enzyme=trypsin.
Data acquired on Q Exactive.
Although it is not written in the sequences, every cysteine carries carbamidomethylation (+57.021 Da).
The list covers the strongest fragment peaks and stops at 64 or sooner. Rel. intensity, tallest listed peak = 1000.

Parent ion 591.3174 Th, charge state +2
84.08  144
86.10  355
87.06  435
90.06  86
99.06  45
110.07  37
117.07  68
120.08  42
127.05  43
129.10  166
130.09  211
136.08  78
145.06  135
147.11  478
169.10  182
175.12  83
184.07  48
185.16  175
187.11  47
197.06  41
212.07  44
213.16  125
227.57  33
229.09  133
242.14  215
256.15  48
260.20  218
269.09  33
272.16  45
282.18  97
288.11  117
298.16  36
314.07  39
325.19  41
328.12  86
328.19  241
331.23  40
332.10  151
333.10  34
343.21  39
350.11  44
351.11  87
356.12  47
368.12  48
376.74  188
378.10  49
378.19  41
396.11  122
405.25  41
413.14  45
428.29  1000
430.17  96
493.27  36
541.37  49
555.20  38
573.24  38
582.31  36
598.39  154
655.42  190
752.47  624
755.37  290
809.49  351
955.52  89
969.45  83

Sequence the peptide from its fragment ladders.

The uncharged mass of the precursor at m/z 591.3174 (2+) is 1180.620 Da.

The y ladder begins at 19.018 (water plus a proton) and is read from the C-terminus:
y1 147.11: +128.09 = K
y2 260.20: +113.09 = L/I
y3 331.23: +71.03 = A
y4 428.29: +97.06 = P
y5 541.37: +113.08 = L/I
y6 598.39: +57.02 = G
y7 655.42: +57.03 = G
y8 752.47: +97.05 = P
y9 809.49: +57.02 = G
Going from the last y ion to the whole peptide (MH+): 372.14 = a stretch of undetermined residues

b series (read from the N-terminus; start 1.007, a proton):
b2 145.06: +144.05 = a gap consistent with G + S
b? 430.17: +285.11 = a stretch of undetermined residues

Joining the ladders at b 145.06 and y 809.49: 228.08 = a gap consistent with M + P, or N + N

Result: <gap 144.05><gap 228.08>GPGGLPALK, incomplete where a mass is shown. L stands for leucine or isoleucine, which have the same mass.

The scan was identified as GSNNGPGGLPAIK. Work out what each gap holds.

144.05 = GS (calculated 144.053)
228.08 = NN (calculated 228.086)
The whole peptide comes to 1180.620 Da, against 1180.620 measured.

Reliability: near certain, 99%
Identified fragments:
m/z 428.29: y4
m/z 752.47: y8
m/z 147.11: y1
m/z 87.06: immonium N
m/z 86.10: immonium L/I
m/z 809.49: y9
m/z 260.20: y2
m/z 130.09: y1-NH3
m/z 655.42: y7
m/z 376.74: y8^2
m/z 169.10: internal-PA
m/z 129.10: y1-H2O
m/z 598.39: y6
m/z 84.08: immonium K-NH3
m/z 145.06: b2
m/z 229.09: internal-NN
m/z 282.18: internal-LPA
m/z 430.17: b5
m/z 117.07: a2
m/z 541.37: y5
m/z 356.12: b4-NH3
m/z 413.14: b5-NH3
m/z 127.05: b2-H2O
m/z 325.19: internal-PGGL
m/z 405.25: y9^2
m/z 331.23: y3
m/z 582.31: parent-H2O^2